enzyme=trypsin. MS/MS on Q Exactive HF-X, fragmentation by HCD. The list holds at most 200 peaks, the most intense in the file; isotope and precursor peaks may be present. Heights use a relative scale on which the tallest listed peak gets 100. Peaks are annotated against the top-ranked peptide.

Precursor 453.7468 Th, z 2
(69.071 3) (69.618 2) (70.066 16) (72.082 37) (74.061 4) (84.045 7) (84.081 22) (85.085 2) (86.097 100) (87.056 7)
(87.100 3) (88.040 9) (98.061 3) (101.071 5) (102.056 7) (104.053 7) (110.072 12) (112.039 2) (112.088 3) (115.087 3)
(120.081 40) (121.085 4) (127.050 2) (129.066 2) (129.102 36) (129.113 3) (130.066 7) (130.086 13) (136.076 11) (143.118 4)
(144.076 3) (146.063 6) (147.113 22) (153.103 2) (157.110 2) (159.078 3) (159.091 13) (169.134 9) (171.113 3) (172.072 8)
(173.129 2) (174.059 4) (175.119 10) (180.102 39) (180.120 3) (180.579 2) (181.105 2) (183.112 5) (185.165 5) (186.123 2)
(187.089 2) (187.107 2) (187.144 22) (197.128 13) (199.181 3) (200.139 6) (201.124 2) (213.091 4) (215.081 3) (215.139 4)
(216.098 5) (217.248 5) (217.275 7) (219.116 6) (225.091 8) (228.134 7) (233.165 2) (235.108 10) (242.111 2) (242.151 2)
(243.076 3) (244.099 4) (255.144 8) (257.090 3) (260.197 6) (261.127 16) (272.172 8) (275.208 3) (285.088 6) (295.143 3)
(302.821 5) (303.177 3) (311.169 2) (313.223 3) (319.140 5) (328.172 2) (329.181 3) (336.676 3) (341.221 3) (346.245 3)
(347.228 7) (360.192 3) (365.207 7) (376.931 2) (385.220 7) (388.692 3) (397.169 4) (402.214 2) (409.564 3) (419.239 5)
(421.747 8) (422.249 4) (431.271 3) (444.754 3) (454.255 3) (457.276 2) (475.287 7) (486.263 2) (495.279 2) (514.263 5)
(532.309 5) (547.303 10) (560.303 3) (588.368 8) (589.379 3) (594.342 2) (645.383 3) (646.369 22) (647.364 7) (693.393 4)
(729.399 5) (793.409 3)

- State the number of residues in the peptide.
  It contains 7 residues.

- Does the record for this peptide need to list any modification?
  Yes. What should be reported: oxidation on M2.

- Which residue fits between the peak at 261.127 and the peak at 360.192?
  The gap is 99.065, which matches valine (V), residue mass 99.068.

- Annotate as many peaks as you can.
  - immonium L/I, 86.097
- immonium F, 120.081
- immonium V, 72.082
- y5, 646.369
- immonium P, 70.066
- b2, 261.127
- b2-CH4SO, 197.128
- y1, 175.119
- y4, 547.303
- y2, 272.172
- p-CH4SO^2, 421.747
- y2-NH3, 255.144
- immonium Q-NH3, 84.045
- immonium M, 104.053
- y3, 419.239
- immonium Q, 101.071
- immonium F 13C, 121.085
- p-CH4SO^2 13C, 422.249
- immonium L/I 13C, 87.100
- y6-NH3^2, 388.692
- immonium R, 129.113
- immonium R-NH3, 112.088
- y6, 793.409
- b3, 360.192
- y3-NH3, 402.214
- y1-H2O, 157.110

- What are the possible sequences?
  - IM[Oxidation]VQFPR (99%)
Likely also present: NGFIQSLK (2+, m/z 453.76): y1 147.113, b2 172.072, y2 260.197, b3 319.140, y3 347.228, y4 475.287, y5 588.368